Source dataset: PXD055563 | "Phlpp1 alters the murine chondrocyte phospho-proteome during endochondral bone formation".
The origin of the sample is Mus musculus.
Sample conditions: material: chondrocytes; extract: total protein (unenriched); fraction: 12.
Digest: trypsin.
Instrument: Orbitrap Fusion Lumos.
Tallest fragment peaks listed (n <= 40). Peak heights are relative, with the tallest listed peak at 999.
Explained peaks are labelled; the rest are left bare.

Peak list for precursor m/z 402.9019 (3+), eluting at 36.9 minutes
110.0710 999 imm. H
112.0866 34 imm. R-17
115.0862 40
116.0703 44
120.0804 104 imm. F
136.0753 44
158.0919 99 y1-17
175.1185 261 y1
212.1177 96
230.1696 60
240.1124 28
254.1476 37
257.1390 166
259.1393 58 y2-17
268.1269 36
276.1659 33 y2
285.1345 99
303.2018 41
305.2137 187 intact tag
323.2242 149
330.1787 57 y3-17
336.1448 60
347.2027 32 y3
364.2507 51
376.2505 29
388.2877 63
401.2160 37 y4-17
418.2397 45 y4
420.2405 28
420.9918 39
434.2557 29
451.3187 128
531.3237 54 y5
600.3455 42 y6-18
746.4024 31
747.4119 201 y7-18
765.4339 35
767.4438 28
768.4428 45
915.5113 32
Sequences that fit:
1. (tmtpro)-HFSLAATR, probability 99%
Modified residues: a TMTpro tag on the N-terminus; Molecular formula: C48[13C]7H88N14[15N]2O14; Theoretical neutral mass: 1205.6841 Da; Error: -0.2 ppm; Backbone bonds with an ion: 5 of 7; From protein: Tropomodulin-3 (Tmod3, Q9JHJ0); Position in protein: 231-238; Taxon: Mus musculus; Measured neutral mass: 1205.684 Da; Residues the ladder does not order: H1-S3